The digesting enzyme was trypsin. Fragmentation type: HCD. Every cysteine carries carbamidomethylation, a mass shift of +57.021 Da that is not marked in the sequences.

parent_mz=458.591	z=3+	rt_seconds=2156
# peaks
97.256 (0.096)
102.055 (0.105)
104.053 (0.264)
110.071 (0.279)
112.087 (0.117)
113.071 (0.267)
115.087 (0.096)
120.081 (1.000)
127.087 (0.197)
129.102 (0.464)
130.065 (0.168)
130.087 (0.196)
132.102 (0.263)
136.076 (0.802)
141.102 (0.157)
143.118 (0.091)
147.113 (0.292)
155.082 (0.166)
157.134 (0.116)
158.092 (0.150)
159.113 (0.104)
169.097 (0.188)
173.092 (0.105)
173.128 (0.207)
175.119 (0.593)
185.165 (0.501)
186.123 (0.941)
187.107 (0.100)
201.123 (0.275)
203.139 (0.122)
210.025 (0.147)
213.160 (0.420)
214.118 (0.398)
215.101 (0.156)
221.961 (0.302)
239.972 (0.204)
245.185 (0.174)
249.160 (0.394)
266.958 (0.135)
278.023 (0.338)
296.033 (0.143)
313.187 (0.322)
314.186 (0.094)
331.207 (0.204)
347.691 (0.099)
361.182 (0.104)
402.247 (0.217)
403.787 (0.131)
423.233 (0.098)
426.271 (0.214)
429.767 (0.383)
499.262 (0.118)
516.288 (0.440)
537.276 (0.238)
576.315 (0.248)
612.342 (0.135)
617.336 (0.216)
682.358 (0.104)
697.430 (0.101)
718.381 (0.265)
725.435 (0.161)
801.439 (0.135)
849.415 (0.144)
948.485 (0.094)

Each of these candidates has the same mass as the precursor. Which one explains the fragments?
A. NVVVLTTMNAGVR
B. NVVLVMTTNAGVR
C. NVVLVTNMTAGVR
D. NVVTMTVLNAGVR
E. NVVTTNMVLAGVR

NVVLVMTTNAGVR, listed as B.

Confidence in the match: 99%
Annotated peaks: 104.05 -> immonium M, 112.09 -> immonium R-NH3, 158.09 -> y_1-NH3+, 175.12 -> y_1+, 186.12 -> a_2+, 214.12 -> b_2+, 313.19 -> b_3+, 314.19 -> y_3-NH3+, 331.21 -> y_3+, 402.25 -> y_4+, 426.27 -> b_4+, 499.26 -> y_5-NH3+, 516.29 -> y_5+, 617.34 -> y_6+, 718.38 -> y_7+, 849.42 -> y_8+, 948.49 -> y_9+